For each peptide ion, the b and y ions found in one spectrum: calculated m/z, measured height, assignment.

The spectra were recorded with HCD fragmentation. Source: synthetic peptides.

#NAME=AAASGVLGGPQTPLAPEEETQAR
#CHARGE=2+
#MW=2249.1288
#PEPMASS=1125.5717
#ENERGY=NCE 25
#ProductMz	Height	ion
175.119	8	y1+
246.156	7	y2+
358.172	8	b5+
457.241	29	b6+
475.262	14	y4+
570.325	22	b7+
604.305	8	y5+
627.346	10	b8+
684.367	20	b9+
733.348	7	y6+
783.892	6	y14++
897.455	12	y17++
909.479	9	b11+
959.443	100	y8+
975.500	11	y19++
1010.527	32	b12+
1030.480	26	y9+
1220.663	11	b14+
1240.617	83	y11+
1291.700	23	b15+
1341.664	14	y12+
1566.776	31	y14+
1623.797	20	y15+
1680.819	31	y16+
1793.903	8	y17+
END

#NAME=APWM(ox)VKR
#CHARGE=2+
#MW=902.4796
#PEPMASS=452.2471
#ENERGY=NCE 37
#ProductMz	Height	ion
169.097	41	b2+
175.119	100	y1+
275.163	2	y4++
303.214	15	y2+
355.176	4	b3+
368.202	26	y5++
402.282	43	y3+
416.729	52	y6++
502.212	4	b4+
549.318	51	y4+
735.397	77	y5+
832.450	4	y6+
END

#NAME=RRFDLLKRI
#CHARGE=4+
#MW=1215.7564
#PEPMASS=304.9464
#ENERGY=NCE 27
#ProductMz	Height	ion
132.102	1	y1+
157.108	2	b2++
208.653	1	y3++
230.643	1	b3++
253.169	1	y6+++
265.195	1	y4++
288.156	100	b4++
288.203	7	y2+
313.210	1	b2+
321.737	1	y5++
344.698	9	b5++
362.561	1	b8+++
379.250	1	y6++
401.240	2	b6++
416.298	20	y3+
465.288	1	b7++
529.382	4	y4+
END

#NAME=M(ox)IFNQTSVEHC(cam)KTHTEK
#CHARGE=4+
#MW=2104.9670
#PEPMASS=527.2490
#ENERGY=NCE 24
#ProductMz	Height	ion
147.113	9	y1+
261.127	14	b2+
390.517	3	y9+++
408.195	8	b3+
452.551	11	y11+++
486.233	12	y12+++
520.751	11	y8++
522.238	13	b4+
528.919	7	y13+++
566.934	17	y14+++
585.272	18	y9++
610.947	9	b15+++
615.956	61	y15+++
634.806	29	y10++
650.297	15	b5+
653.651	7	y16+++
678.322	100	y11++
728.846	44	y12++
751.344	3	b6+
792.875	10	y13++
849.897	5	y14++
END

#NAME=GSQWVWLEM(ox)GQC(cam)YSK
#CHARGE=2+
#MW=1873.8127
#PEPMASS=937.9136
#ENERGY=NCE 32
#ProductMz	Height	ion
147.113	14	y1+
234.145	31	y2+
273.119	48	b3+
459.199	71	b4+
557.239	57	y4+
558.267	30	b5+
685.297	15	y5+
742.319	61	y6+
889.354	40	y7+
1018.397	44	y8+
1131.481	54	y9+
1317.560	100	y10+
1318.589	41	b11+
1416.629	26	y11+
END